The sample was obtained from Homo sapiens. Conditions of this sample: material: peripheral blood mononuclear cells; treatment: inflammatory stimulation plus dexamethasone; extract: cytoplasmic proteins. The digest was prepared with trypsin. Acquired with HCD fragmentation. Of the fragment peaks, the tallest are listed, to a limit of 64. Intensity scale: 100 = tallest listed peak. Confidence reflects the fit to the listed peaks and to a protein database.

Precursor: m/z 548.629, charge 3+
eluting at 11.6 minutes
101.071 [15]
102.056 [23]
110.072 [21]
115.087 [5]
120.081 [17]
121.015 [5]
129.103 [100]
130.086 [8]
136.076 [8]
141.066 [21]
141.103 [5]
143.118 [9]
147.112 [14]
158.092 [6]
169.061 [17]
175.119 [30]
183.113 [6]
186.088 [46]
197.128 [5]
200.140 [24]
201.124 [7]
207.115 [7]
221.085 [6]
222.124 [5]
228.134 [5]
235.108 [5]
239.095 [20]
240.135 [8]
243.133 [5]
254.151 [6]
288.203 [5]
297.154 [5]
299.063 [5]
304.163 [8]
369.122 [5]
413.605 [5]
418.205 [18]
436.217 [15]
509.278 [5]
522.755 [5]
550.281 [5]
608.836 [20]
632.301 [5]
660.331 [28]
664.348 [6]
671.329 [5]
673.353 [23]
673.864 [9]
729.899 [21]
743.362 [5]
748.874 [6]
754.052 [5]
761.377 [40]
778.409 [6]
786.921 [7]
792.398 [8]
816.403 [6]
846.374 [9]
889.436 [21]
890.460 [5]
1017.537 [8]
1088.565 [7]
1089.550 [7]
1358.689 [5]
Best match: ANLEKAKQTLENER (99%)
Modified residues: none | Calculated mass: 1642.8638 Da | Precursor neutral mass: 1642.865 Da | Stretches of unproven order: L10-E11
Peak identities: y1 at 175.119, y2 at 304.163, y3 at 418.205, y5 at 660.331, y6 at 761.377, y7 at 889.436, y8 at 1017.537, y9 at 1088.565, y10^2 at 608.836, y11^2 at 673.353, y12^2 at 729.899, y13^2 at 786.921, b2 at 186.088, y6-H2O at 743.362, y7-H2O^2 at 436.217, y11-H2O^2 at 664.348, y13-NH3^2 at 778.409, b2-NH3 at 169.061, a2 at 158.092, int(KA) at 200.140, int(NL) at 228.134, int(LE) at 243.133, immonium Q at 101.071, immonium E at 102.056